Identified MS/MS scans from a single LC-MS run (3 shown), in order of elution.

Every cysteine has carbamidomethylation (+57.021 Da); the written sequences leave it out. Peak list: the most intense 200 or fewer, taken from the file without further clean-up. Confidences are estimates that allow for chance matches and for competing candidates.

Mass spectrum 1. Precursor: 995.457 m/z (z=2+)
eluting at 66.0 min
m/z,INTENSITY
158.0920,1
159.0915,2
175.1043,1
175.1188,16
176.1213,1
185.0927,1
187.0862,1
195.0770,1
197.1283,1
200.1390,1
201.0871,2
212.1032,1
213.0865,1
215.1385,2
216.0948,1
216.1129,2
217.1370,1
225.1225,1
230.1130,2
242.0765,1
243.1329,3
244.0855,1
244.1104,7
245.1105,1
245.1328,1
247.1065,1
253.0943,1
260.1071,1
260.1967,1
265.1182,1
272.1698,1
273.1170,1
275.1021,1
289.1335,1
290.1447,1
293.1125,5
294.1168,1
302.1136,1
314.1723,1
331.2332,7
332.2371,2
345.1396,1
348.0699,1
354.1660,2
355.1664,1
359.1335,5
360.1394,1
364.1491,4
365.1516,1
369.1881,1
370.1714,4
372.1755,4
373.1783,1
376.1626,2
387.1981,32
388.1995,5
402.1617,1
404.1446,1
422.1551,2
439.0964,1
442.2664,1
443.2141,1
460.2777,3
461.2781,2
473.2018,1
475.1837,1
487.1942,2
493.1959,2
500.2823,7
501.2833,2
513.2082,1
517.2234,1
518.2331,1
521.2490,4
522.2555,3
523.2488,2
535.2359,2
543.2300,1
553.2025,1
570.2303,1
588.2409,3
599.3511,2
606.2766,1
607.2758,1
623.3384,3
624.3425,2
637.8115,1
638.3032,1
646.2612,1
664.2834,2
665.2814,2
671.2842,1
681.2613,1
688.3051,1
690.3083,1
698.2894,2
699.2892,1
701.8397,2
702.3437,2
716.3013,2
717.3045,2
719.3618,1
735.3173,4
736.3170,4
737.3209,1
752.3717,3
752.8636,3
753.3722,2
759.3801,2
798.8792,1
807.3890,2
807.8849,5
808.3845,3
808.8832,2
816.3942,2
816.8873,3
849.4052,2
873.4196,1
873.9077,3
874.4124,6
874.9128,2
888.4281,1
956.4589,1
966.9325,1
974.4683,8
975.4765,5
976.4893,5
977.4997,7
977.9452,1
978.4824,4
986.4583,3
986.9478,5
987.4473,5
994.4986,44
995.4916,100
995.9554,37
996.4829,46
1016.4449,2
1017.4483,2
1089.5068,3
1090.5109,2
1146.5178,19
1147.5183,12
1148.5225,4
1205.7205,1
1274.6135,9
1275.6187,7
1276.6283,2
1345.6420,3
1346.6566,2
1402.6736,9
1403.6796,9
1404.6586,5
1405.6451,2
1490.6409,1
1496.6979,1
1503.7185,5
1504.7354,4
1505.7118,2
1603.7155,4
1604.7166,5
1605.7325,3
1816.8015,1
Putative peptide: GWDQTGAKGDTNCVIPDR
Posterior probability: 0.99
What each peak is: 175.1188 [y(1)], 290.1447 [y(2)], 387.1981 [y(3)], 500.2823 [y(4)], 599.3511 [y(5)], 759.3801 [y(6)], 873.4196 [y(7)], 974.4683 [y(8)], 1089.5068 [y(9)], 1146.5178 [y(10)], 1274.6135 [y(11)], 637.8115 [y(11)++], 1345.6420 [y(12)], 1402.6736 [y(13)], 701.8397 [y(13)++], 1503.7185 [y(14)], 752.3717 [y(14)++], 816.3942 [y(15)++], 873.9077 [y(16)++], 244.1104 [b(2)], 359.1335 [b(3)], 487.1942 [b(4)], 588.2409 [b(5)], 716.3013 [b(7)], 1016.4449 [b(10)], 1490.6409 [b(14)], 1603.7155 [b(15)], 158.0920 [y(1)-NH3], 273.1170 [y(2)-NH3], 369.1881 [y(3)-H2O], 370.1714 [y(3)-NH3], 956.4589 [y(8)-H2O], 807.3890 [y(15)-H2O++], 807.8849 [y(15)-NH3++], 570.2303 [b(5)-H2O], 698.2894 [b(7)-H2O], 216.1129 [a(2)], 688.3051 [a(7)], 986.4583 [prec-H2O++], 986.9478 [prec-NH3++], 185.0927 [PD-CO internal], 200.1390 [AK internal], 212.1032 [QT-H2O internal], 213.0865 [PD internal], 230.1130 [QT internal], 260.1071 [CV internal], 302.1136 [WD internal], 345.1396 [DQT internal], 402.1617 [DQTG internal], 159.0915 [Imm-W], 176.1213 [y(1) 13C], 360.1394 [b(3) 13C], 388.1995 [y(3) 13C], 501.2833 [y(4) 13C], 699.2892 [b(7)-H2O 13C], 702.3437 [y(13)++ 13C], 808.3845 [y(15)-NH3++ 13C], 808.8832 [y(15)-NH3++ 13C2], 874.4124 [y(16)++ 13C], 874.9128 [y(16)++ 13C2], 975.4765 [y(8) 13C], 987.4473 [prec-NH3++ 13C], 1017.4483 [b(10) 13C], 1090.5109 [y(9) 13C], 1147.5183 [y(10) 13C], 1148.5225 [y(10) 13C2], 1275.6187 [y(11) 13C], 1276.6283 [y(11) 13C2], 1346.6566 [y(12) 13C], 1403.6796 [y(13) 13C], 1604.7166 [b(15) 13C], 1605.7325 [b(15) 13C2]

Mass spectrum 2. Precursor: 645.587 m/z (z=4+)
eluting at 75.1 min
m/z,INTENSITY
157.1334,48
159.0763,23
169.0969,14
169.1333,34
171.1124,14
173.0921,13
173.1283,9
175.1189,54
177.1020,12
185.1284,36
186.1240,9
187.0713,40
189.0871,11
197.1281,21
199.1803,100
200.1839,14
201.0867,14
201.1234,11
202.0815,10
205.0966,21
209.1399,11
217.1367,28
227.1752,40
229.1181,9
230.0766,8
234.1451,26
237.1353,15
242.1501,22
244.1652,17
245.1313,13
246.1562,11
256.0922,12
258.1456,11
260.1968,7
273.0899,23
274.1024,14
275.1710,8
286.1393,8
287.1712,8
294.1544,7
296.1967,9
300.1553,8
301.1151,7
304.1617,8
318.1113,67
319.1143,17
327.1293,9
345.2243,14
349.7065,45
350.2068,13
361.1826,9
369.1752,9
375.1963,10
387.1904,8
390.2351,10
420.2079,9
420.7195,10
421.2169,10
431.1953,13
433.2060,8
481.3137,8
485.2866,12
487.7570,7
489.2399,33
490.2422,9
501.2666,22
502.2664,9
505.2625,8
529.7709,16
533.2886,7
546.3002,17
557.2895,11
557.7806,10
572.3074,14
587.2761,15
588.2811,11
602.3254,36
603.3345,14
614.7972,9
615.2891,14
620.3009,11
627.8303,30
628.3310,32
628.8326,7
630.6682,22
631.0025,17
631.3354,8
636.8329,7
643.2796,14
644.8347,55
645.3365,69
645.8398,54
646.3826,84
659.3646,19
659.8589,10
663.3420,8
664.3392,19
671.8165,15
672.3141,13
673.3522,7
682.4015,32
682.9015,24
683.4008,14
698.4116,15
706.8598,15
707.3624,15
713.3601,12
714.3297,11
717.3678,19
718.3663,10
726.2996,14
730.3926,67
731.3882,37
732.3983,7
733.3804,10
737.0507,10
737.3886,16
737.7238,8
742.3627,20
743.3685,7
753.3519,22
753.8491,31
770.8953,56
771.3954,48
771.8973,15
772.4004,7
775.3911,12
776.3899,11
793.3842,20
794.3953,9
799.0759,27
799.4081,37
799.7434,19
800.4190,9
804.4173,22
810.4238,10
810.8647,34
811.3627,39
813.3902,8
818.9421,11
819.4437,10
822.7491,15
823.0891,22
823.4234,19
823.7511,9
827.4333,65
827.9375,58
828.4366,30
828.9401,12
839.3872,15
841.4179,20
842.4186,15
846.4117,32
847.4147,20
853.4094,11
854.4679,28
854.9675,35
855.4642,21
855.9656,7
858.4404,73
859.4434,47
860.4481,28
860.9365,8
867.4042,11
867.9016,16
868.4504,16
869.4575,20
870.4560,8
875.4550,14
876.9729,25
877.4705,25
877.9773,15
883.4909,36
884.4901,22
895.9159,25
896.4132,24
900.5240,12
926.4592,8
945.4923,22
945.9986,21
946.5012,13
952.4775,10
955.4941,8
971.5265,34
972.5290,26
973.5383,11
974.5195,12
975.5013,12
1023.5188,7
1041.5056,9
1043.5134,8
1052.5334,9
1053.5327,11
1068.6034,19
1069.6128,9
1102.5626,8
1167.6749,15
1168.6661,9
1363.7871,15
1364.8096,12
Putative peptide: LAGEYGVHVLGASAPVSTGDGRPVNR
Posterior probability: 0.99
What each peak is: 175.1189 [y(1)], 485.2866 [y(4)], 698.4116 [y(6)], 349.7065 [y(6)++], 529.7709 [y(10)++], 706.8598 [y(14)++], 770.8953 [y(16)++], 827.4333 [y(17)++], 876.9729 [y(18)++], 945.4923 [y(19)++], 630.6682 [y(19)+++], 737.0507 [y(22)+++], 799.0759 [y(24)+++], 822.7491 [y(25)+++], 185.1284 [b(2)], 242.1501 [b(3)], 627.8303 [b(13)++], 663.3420 [b(14)++], 1041.5056 [y(10)-NH3], 733.3804 [y(15)-H2O++], 868.4504 [y(18)-NH3++], 157.1334 [a(2)], 860.4481 [prec+++], 230.0766 [GDG internal], 256.0922 [TGD-H2O internal], 274.1024 [TGD internal], 294.1544 [GVH internal], 350.2068 [y(6)++ 13C], 628.3310 [b(13)++ 13C], 628.8326 [b(13)++ 13C2], 631.0025 [y(19)+++ 13C], 631.3354 [y(19)+++ 13C2], 707.3624 [y(14)++ 13C], 737.3886 [y(22)+++ 13C], 737.7238 [y(22)+++ 13C2], 771.3954 [y(16)++ 13C], 771.8973 [y(16)++ 13C2], 772.4004 [y(16)++ 13C3], 799.4081 [y(24)+++ 13C], 799.7434 [y(24)+++ 13C2], 823.0891 [y(25)+++ 13C], 823.4234 [y(25)+++ 13C2], 823.7511 [y(25)+++ 13C3], 827.9375 [y(17)++ 13C], 828.4366 [y(17)++ 13C2], 828.9401 [y(17)++ 13C3], 877.4705 [y(18)++ 13C], 877.9773 [y(18)++ 13C2], 945.9986 [y(19)++ 13C], 946.5012 [y(19)++ 13C2]

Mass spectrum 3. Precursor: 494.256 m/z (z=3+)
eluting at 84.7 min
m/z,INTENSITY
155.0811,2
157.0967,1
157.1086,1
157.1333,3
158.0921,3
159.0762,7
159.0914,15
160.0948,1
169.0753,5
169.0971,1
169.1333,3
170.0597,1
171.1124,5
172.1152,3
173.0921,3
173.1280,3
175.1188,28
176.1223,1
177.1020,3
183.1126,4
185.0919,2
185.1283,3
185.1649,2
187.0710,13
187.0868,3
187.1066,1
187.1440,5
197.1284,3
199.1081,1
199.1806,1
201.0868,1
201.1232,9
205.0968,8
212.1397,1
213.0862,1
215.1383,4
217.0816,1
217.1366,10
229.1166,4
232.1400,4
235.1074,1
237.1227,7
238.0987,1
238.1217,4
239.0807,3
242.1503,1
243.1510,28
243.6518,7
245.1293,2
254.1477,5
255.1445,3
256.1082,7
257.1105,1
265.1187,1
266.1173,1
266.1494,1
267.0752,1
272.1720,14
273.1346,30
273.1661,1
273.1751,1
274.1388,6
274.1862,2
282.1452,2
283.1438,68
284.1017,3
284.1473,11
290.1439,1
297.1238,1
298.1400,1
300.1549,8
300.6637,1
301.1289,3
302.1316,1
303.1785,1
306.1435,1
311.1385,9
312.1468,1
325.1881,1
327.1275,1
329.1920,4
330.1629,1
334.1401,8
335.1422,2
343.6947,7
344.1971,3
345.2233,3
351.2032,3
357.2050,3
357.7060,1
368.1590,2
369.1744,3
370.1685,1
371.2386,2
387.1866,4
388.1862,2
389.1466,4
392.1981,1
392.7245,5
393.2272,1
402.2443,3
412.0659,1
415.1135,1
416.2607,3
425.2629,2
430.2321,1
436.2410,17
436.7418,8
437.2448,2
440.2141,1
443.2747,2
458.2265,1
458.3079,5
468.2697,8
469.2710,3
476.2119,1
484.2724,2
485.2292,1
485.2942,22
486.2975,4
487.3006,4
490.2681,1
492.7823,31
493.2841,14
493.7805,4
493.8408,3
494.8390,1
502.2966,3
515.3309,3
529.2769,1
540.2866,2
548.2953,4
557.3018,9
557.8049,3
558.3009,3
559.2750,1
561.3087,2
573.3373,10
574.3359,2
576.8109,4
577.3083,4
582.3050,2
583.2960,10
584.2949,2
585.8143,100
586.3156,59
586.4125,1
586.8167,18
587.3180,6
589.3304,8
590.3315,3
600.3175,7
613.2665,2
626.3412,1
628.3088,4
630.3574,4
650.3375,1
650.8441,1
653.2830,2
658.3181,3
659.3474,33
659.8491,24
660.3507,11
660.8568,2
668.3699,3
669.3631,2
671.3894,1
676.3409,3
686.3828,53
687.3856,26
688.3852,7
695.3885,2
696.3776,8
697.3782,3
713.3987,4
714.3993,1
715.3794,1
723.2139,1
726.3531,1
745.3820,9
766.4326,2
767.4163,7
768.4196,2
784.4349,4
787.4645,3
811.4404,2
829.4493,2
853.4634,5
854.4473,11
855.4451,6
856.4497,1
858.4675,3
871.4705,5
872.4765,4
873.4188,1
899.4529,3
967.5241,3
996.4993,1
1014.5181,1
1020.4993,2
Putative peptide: YFGELSALDGRPR
Posterior probability: 0.99
What each peak is: 175.1188 [y(1)], 272.1720 [y(2)], 485.2942 [y(4)], 243.1510 [y(4)++], 600.3175 [y(5)], 300.6637 [y(5)++], 713.3987 [y(6)], 357.2050 [y(6)++], 784.4349 [y(7)], 392.7245 [y(7)++], 871.4705 [y(8)], 436.2410 [y(8)++], 557.3018 [y(10)++], 585.8143 [y(11)++], 659.3474 [y(12)++], 311.1385 [b(2)], 368.1590 [b(3)], 157.1086 [y(1)-H2O], 158.0921 [y(1)-NH3], 255.1445 [y(2)-NH3], 468.2697 [y(4)-NH3], 582.3050 [y(5)-H2O], 583.2960 [y(5)-NH3], 695.3885 [y(6)-H2O], 696.3776 [y(6)-NH3], 766.4326 [y(7)-H2O], 767.4163 [y(7)-NH3], 853.4634 [y(8)-H2O], 854.4473 [y(8)-NH3], 967.5241 [y(9)-NH3], 484.2724 [y(9)-NH3++], 548.2953 [y(10)-H2O++], 576.8109 [y(11)-H2O++], 577.3083 [y(11)-NH3++], 650.3375 [y(12)-H2O++], 283.1438 [a(2)], 157.1333 [AL-CO internal], 159.0762 [SA internal], 173.1280 [LS-CO internal], 177.1020 [FG-CO internal], 183.1126 [LS-H2O internal], 185.1283 [AL internal], 187.0710 [GE internal], 201.1232 [LS internal], 205.0968 [FG internal], 229.1166 [LD internal], 282.1452 [GEL-H2O internal], 300.1549 [GEL internal], 330.1629 [ELS internal], 334.1401 [FGE internal], 387.1866 [GELS internal], 176.1223 [y(1) 13C], 243.6518 [y(4)++ 13C], 273.1751 [y(2) 13C], 284.1473 [a(2) 13C], 335.1422 [FGE internal 13C], 357.7060 [y(6)++ 13C], 388.1862 [GELS internal 13C], 393.2272 [y(7)++ 13C], 436.7418 [y(8)++ 13C], 437.2448 [y(8)++ 13C2], 469.2710 [y(4)-NH3 13C], 486.2975 [y(4) 13C], 557.8049 [y(10)++ 13C], 584.2949 [y(5)-NH3 13C], 586.3156 [y(11)++ 13C], 586.8167 [y(11)++ 13C2], 587.3180 [y(11)++ 13C3], 650.8441 [y(12)-H2O++ 13C], 659.8491 [y(12)++ 13C], 660.3507 [y(12)++ 13C2], 660.8568 [y(12)++ 13C3], 697.3782 [y(6)-NH3 13C], 714.3993 [y(6) 13C], 768.4196 [y(7)-NH3 13C], 855.4451 [y(8)-NH3 13C], 856.4497 [y(8)-NH3 13C2], 872.4765 [y(8) 13C]
Probably mixed in: EATLDILGR (2+, m/z 494.28): 201.0868 [b(2)], 232.1400 [y(2)], 302.1316 [b(3)], 345.2233 [y(3)], 458.3079 [y(4)], 573.3373 [y(5)], 787.4645 [y(7)]

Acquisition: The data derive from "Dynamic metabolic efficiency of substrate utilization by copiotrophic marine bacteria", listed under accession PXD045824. Species in the dataset: Alteromonas macleodii and Ruegeria pomeroyi DSS-3. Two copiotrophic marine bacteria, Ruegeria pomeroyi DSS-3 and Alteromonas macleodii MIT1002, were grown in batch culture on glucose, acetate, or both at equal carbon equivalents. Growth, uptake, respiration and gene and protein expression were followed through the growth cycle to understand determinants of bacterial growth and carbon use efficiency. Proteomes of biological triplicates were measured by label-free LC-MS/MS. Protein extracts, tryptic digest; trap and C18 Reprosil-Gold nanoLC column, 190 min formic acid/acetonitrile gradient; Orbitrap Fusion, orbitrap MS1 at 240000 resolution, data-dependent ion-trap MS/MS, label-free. Conditions of this sample: strain: DSS-3; material: cells; medium: acetate. Protein cleavage by trypsin. Acquired on Orbitrap Fusion.